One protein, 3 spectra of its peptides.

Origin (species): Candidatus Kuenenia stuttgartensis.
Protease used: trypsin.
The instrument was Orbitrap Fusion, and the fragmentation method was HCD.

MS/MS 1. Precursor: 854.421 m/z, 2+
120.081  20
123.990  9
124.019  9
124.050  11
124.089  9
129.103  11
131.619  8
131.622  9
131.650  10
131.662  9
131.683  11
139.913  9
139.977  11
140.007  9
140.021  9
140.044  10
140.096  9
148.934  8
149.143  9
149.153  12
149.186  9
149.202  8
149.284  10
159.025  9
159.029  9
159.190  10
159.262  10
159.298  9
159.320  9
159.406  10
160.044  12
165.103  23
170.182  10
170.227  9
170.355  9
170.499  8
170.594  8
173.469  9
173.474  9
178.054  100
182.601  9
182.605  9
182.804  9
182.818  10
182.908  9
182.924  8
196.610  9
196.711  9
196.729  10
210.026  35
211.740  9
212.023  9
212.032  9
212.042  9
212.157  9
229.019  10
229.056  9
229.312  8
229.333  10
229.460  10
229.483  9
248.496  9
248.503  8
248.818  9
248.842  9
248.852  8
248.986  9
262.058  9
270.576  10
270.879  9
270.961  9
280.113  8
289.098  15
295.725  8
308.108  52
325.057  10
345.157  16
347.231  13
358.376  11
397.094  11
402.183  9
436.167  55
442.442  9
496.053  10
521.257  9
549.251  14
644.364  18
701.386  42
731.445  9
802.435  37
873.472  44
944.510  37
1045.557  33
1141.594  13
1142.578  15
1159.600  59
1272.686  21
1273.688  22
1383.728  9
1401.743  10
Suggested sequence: FC[Carbamidomethyl]QINTAATGPAETVK (confidence 99%)
Fragment annotation:
y3+ 347.23
y6+ 644.36
y7+ 701.39
y8+ 802.44
y9+ 873.47
y10+ 944.51
y11+ 1045.56
y12+ 1159.60
y13+ 1272.69
b2+ 308.11
b3+ 436.17
b4+ 549.25
y1-H2O+ 129.10
y12-H2O+ 1141.59
y12-NH3+ 1142.58
y14-NH3+ 1383.73
a2+ 280.11
a4+ 521.26
C[Carbamidomethyl]QI internal 402.18
F immonium 120.08
y13+ M+1 1273.69

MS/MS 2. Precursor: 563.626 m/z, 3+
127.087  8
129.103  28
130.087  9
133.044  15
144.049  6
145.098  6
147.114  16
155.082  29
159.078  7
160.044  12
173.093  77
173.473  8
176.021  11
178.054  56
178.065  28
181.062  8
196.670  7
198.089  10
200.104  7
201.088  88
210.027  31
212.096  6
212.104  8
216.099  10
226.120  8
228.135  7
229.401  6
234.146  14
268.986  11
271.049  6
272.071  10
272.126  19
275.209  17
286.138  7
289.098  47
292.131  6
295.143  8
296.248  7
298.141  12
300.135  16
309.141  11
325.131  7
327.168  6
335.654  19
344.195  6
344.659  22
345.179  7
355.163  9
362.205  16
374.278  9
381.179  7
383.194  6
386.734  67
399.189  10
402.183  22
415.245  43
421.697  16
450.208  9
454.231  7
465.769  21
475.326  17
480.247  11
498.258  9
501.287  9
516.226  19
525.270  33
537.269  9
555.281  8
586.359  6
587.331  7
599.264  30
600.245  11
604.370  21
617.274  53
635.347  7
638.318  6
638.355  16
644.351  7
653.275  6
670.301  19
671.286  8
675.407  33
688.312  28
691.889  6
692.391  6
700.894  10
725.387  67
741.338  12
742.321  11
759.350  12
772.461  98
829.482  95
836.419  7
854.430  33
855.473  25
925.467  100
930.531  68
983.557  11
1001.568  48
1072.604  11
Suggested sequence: C[Carbamidomethyl]QINTAATGPAETVKK (confidence 99%)
Fragment annotation:
y1+ 147.11
y2+ 275.21
y3+ 374.28
y4+ 475.33
y5+ 604.37
y6+ 675.41
y7+ 772.46
y7++ 386.73
y8+ 829.48
y8++ 415.25
y9+ 930.53
y9++ 465.77
y10+ 1001.57
y10++ 501.29
y11+ 1072.60
y12++ 587.33
y13++ 644.35
y14++ 700.89
b2+ 289.10
b3+ 402.18
b4+ 516.23
b5+ 617.27
b6+ 688.31
b7+ 759.35
y1-H2O+ 129.10
y1-NH3+ 130.09
y5-H2O+ 586.36
y10-H2O+ 983.56
y13-H2O++ 635.35
y14-H2O++ 691.89
b2-NH3+ 272.07
b5-H2O+ 599.26
b5-NH3+ 600.25
b6-H2O+ 670.30
b6-NH3+ 671.29
b7-H2O+ 741.34
b7-NH3+ 742.32
a1+ 133.04
GP-CO internal 127.09
TA-CO internal 145.10
GP internal 155.08
TG internal 159.08
TA internal 173.09
NT-H2O internal 198.09
AE internal 201.09
NT internal 216.10
GPA internal 226.12
IN internal 228.14
PAE internal 298.14
ATGP internal 327.17
TAAT internal 345.18
GPAE internal 355.16
PAET internal 399.19
PAETV internal 498.26
y14-H2O++ M+1 692.39

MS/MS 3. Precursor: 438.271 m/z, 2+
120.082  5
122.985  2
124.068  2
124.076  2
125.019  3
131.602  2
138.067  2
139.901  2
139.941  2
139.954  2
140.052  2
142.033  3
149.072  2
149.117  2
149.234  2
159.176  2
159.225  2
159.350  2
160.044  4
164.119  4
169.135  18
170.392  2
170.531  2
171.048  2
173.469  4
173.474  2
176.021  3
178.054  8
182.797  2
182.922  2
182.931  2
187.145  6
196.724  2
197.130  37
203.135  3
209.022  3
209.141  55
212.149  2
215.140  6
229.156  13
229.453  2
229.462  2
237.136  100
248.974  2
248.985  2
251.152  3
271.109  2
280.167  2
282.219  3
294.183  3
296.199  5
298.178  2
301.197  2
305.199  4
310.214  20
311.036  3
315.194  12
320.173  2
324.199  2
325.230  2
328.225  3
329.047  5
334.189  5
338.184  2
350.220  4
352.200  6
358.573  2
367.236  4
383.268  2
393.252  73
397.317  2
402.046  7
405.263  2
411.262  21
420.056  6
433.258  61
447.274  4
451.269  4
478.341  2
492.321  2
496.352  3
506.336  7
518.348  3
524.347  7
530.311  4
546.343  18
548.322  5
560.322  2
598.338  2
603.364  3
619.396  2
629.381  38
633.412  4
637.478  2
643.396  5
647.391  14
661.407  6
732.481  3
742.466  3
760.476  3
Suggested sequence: HVPVITLP (confidence 98%)
Fragment annotation:
y2+ 229.16
b2+ 237.14
b3+ 334.19
b4+ 433.26
b5+ 546.34
b6+ 647.39
b6++ 324.20
b7+ 760.48
y5-H2O+ 524.35
b6-H2O+ 629.38
b6-H2O++ 315.19
b7-H2O+ 742.47
a2+ 209.14
a4+ 405.26
a5+ 518.35
a6+ 619.40
a7+ 732.48
VP-CO internal 169.14
IT-CO internal 187.15
VP internal 197.13
IT internal 215.14
VPV internal 296.20
PVI internal 310.21
ITL internal 328.23
PVIT internal 411.26

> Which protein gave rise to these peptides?
Putative superoxide reductase (KsCSTR_48350, Q1PVQ5, Kuenenia stuttgartiensis).

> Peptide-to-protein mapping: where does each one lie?
FCQINTAATGPAETVK (7-22), CQINTAATGPAETVKK (8-23), HVPVITLP (24-31).

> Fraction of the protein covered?
A total of 25 of 121 residues (21%).